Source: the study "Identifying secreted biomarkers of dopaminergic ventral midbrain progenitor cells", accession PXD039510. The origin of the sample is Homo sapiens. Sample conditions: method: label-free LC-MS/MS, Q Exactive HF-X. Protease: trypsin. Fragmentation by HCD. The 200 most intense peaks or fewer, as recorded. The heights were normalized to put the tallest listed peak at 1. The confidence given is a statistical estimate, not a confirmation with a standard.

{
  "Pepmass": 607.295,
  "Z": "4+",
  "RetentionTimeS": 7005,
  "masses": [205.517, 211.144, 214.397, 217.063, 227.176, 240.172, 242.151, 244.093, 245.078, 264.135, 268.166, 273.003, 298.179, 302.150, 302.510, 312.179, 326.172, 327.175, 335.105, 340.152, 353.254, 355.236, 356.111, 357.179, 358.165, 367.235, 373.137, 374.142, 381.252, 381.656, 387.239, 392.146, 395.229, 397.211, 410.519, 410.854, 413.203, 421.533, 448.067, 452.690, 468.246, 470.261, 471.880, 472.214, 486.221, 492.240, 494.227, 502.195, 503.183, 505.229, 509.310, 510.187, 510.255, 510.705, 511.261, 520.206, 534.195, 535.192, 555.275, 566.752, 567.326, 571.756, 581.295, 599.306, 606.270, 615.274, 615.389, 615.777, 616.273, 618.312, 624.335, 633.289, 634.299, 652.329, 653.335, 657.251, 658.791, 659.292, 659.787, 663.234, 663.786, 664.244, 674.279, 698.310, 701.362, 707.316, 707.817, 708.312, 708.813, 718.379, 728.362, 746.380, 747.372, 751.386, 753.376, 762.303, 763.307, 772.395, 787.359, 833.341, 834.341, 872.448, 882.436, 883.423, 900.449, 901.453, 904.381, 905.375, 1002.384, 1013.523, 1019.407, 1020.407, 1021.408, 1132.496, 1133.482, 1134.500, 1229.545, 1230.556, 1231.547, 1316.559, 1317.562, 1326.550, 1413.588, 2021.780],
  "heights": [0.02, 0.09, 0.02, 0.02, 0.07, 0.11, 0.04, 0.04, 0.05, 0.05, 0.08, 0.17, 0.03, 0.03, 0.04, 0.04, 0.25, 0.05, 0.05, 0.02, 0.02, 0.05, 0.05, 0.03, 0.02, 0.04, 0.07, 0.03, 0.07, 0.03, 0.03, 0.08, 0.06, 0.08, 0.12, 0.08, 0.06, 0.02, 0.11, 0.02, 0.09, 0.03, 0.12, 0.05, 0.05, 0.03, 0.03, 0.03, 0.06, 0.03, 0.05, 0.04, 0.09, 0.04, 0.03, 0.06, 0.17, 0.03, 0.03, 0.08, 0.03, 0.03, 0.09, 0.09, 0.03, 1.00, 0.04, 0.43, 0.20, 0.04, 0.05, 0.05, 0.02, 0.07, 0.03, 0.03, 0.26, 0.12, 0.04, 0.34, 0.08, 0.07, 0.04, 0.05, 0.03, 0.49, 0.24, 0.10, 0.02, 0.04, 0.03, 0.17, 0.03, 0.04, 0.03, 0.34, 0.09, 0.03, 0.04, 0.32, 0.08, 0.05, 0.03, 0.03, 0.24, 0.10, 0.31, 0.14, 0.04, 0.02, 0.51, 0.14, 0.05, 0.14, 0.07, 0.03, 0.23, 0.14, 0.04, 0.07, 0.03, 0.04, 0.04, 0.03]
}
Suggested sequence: LLQDEFPGIPSPLDAAVEC[+119.0041]HR
Confidence: highly likely
PTMs: cysteinylation on C19 | Theoretical neutral mass: 2425.1406 Da | Intensity explained: 77% | Bond coverage: 17 of 20 | From protein: Hemopexin (HPX, P02790) | Protein positions: 131-151 | Organism: Homo sapiens | Measured neutral mass: 2425.151 Da | Residues whose order the peaks leave open: P7-G8, H20-R21
Peaks accounted for: y10++ at 615.274, y8+ at 1019.407, y12++ at 707.316, y10++ 13C at 615.777, y5+ at 762.303, y4+ at 663.234, y6+ at 833.341, y7+ at 904.381, y11++ at 658.791, int PLD at 326.172, y12++ 13C at 707.817, b8+ at 900.449, y10+ at 1229.545, y10++ 13C2 at 616.273, y3+ at 534.195, b6+ at 746.380, y8+ 13C at 1020.407, y9+ at 1132.496, y10+ 13C at 1230.556, y11++ 13C at 659.292, y12+++ at 471.880, y10+++ at 410.519, y12++ 13C2 at 708.312, b8+ 13C at 901.453, b5+ at 599.306, int IP at 211.144, b5-H2O+ at 581.295, int PLDAA at 468.246, int PSPLD at 510.255, y5+ 13C at 763.307, y6+ 13C at 834.341, int PGI at 268.166, int DEF at 392.146, y9++ at 566.752, int PLDA at 397.211, y10+++ 13C at 410.854, int QDE at 373.137, b2+ at 227.176, int SPLD at 413.203, int QDEF at 520.206, int IPSP at 395.229, a8+ at 872.448, y12+++ 13C at 472.214, int LQDE at 486.221, y12-H2O++ at 698.310, int DE at 245.078, int PLD 13C at 327.175, b3+ at 355.236, y8+ 13C2 at 1021.408, y2+ at 312.179, int QD at 244.093, y8-NH3+ at 1002.384, a6+ at 718.379, int LQ at 242.151, int FPG at 302.150, int PSPLD 13C at 511.261, b8-NH3+ at 883.423, b8-H2O+ at 882.436, b6-H2O+ at 728.362, int IPS at 298.179, int LQD at 357.179, b4+ at 470.261, int QDE 13C at 374.142, y5++ at 381.656, y12++ 13C3 at 708.813, b9+ at 1013.523, y7++ at 452.690